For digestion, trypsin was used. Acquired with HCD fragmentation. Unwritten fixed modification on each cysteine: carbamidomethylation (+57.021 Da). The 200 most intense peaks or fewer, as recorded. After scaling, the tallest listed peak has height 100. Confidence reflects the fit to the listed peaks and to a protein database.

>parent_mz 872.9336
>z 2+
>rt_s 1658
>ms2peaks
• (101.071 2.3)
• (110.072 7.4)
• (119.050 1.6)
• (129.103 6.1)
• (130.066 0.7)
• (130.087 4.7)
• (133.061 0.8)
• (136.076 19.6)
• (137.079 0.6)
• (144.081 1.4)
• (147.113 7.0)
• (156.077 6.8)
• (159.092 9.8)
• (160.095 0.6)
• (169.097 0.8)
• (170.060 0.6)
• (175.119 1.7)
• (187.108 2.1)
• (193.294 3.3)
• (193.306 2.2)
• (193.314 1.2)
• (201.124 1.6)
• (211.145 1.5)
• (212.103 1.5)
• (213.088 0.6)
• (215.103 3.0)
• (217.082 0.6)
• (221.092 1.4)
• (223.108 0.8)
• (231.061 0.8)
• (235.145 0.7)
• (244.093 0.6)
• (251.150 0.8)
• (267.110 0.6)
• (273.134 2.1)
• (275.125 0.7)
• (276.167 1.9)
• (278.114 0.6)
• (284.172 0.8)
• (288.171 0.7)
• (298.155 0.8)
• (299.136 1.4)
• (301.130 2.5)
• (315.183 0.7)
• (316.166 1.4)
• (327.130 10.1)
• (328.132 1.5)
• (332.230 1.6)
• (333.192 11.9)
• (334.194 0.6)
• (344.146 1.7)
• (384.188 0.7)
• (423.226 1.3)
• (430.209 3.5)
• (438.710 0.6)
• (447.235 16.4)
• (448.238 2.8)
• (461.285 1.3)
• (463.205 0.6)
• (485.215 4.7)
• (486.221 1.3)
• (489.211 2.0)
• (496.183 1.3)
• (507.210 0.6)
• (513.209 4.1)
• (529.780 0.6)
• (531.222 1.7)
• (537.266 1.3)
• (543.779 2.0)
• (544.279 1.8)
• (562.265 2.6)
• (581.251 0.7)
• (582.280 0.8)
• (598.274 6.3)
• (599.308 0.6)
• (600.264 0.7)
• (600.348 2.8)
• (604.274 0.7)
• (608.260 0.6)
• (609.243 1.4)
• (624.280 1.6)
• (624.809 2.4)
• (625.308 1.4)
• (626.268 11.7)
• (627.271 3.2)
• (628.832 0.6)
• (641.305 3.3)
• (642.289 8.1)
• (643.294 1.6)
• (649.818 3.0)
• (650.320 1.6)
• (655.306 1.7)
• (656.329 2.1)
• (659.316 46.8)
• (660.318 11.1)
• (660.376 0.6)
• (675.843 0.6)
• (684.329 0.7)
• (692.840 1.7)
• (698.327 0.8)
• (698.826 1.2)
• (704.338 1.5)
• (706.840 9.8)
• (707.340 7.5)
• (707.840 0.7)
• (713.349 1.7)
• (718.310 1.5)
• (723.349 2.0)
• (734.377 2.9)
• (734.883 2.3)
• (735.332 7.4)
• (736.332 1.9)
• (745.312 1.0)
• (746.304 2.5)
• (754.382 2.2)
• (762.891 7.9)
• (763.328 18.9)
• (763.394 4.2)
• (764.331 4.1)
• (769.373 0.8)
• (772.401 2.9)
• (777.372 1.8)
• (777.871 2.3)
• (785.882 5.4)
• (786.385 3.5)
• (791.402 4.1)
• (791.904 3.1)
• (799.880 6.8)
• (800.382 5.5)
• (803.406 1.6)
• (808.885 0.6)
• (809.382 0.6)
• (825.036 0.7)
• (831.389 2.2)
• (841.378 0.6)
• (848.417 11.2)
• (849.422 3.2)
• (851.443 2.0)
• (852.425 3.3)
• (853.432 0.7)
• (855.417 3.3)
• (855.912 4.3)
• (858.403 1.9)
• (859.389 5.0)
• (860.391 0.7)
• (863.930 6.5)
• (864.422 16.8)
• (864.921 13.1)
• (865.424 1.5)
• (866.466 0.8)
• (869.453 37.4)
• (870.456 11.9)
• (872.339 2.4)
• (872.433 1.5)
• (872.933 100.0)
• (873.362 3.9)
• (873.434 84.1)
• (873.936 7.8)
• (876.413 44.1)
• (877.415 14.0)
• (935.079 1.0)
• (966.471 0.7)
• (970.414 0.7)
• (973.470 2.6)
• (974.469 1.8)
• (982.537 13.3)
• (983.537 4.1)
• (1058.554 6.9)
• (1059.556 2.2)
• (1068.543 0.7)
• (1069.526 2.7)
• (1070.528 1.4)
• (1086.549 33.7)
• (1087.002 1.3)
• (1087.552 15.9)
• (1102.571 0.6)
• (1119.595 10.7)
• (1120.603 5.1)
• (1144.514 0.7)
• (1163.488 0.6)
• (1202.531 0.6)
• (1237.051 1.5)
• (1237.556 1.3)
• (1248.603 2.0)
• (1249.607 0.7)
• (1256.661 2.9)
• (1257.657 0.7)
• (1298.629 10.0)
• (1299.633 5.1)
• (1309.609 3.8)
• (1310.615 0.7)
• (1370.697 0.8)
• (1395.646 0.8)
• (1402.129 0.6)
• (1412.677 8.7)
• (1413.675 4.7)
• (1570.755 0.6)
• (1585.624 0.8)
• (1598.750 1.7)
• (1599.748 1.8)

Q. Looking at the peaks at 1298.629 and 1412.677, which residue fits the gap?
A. A residue mass of 114.043, that of asparagine (N), matches the observed gap of 114.048.

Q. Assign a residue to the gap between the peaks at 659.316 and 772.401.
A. Here the gap is 113.085, a match for leucine or isoleucine (L/I) with its residue mass of 113.084.

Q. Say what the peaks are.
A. 147.113 = y_1, 333.192 = y_2, 447.235 = y_3, 562.265 = y_4, 659.316 = y_5, 772.401 = y_6, 869.453 = y_7, 982.537 = y_8, 1119.595 = y_9, 1256.661 = y_10, 628.832 = y_10²⁺, 1370.697 = y_11, 734.377 = y_12²⁺, 762.891 = y_13²⁺, 791.402 = y_14²⁺, 221.092 = b_2, 278.114 = b_3, 489.211 = b_5, 626.268 = b_6, 763.328 = b_7, 876.413 = b_8, 438.710 = b_8²⁺, 973.470 = b_9, 1086.549 = b_10, 543.779 = b_10²⁺, 1298.629 = b_12, 649.818 = b_12²⁺, 1412.677 = b_13, 706.840 = b_13²⁺, 1598.750 = b_14, 799.880 = b_14²⁺, 129.103 = y_1-H2O, 130.087 = y_1-NH3, 315.183 = y_2-H2O, 316.166 = y_2-NH3, 430.209 = y_3-NH3, 641.305 = y_5-H2O, 642.289 = y_5-NH3, 851.443 = y_7-H2O, 852.425 = y_7-NH3, 1102.571 = y_9-NH3, 608.260 = b_6-H2O, 609.243 = b_6-NH3, 745.312 = b_7-H2O, 746.304 = b_7-NH3, 858.403 = b_8-H2O, 859.389 = b_8-NH3, 1068.543 = b_10-H2O, 1069.526 = b_10-NH3, 1395.646 = b_13-NH3, 698.327 = b_13-NH3²⁺, 598.274 = a_6, 735.332 = a_7, 848.417 = a_8, 1058.554 = a_10, 1570.755 = a_14, 863.930 = p-H2O²⁺, 864.422 = p-NH3²⁺, 872.933 = p²⁺, 211.145 = int LP, 212.103 = int PN, 213.088 = int PD, 251.150 = int HL, 273.134 = int NW-CO, 275.125 = int HH, 301.130 = int NW, 327.130 = int PDN, 423.226 = int PLPD, 461.285 = int HLPL, 486.221 = int PNHH, 513.209 = int PDNW, 537.266 = int PLPDN, 599.308 = int PNHHL, 723.349 = int PLPDNW, 110.072 = immonium H, 136.076 = immonium Y, 159.092 = immonium W, 137.079 = immonium Y+i, 160.095 = immonium W+i, 328.132 = int PDN+i, 334.194 = y_2+i, 448.238 = y_3+i, 544.279 = b_10²⁺+i, 627.271 = b_6+i, 643.294 = y_5-NH3+i, 650.320 = b_12²⁺+i, 660.318 = y_5+i, 698.826 = b_13-NH3²⁺+i, 707.340 = b_13²⁺+i, 707.840 = b_13²⁺+2i, 734.883 = y_12²⁺+i, 736.332 = a_7+i, 763.394 = y_13²⁺+i, 764.331 = b_7+i, 791.904 = y_14²⁺+i, 800.382 = b_14²⁺+i, 849.422 = a_8+i, 853.432 = y_7-NH3+i, 860.391 = b_8-NH3+i, 864.921 = p-NH3²⁺+i, 865.424 = p-NH3²⁺+2i, 870.456 = y_7+i, 873.434 = p²⁺+i, 873.936 = p²⁺+2i, 877.415 = b_8+i, 974.469 = b_9+i, 983.537 = y_8+i, 1059.556 = a_10+i, 1070.528 = b_10-NH3+i, 1087.552 = b_10+i, 1120.603 = y_9+i, 1257.657 = y_10+i, 1299.633 = b_12+i, 1413.675 = b_13+i, 1599.748 = b_14+i

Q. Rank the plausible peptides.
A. YGGPNHHLPLPDNWK
Reliability: 99%